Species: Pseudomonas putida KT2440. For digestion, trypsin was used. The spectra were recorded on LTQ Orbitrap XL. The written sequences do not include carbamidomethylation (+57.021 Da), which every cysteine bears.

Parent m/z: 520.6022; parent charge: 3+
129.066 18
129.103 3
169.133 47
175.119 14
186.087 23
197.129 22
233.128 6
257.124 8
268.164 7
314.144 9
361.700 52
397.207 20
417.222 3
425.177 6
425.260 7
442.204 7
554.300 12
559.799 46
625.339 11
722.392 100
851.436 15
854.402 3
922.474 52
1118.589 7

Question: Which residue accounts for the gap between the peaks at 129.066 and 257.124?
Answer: Delta = 128.058; match: glutamine (Q) (residue mass 128.059).

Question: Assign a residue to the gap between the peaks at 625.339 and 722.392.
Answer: Peak-to-peak difference 97.053; matches proline (P), residue mass 97.053.

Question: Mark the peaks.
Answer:
175.119: y1 +R
425.260: y3 +LH
554.300: y4 +E
625.339: y5 +A
722.392: y6 +P
361.700: y6(2+)
851.436: y7 +E
922.474: y8 +A
1118.589: y10 +PV
559.799: y10(2+)
129.066: b2 +AG
257.124: b3 +Q
314.144: b4 +G
442.204: b5 +Q
425.177: b5-NH3
169.133: internal-PV-CO
186.087: internal-GQ
197.129: internal-PV
268.164: internal-PVA
397.207: internal-PVAE

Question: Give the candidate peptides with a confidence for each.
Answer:
1. AGQGQPVAEPAELHR | firm

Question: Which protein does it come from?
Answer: L-histidine transporter HutT (hutT, Q88CZ8), residues 453 to 467.

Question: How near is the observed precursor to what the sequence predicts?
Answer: Calculated m/z: 520.6023; error: -0.3 ppm.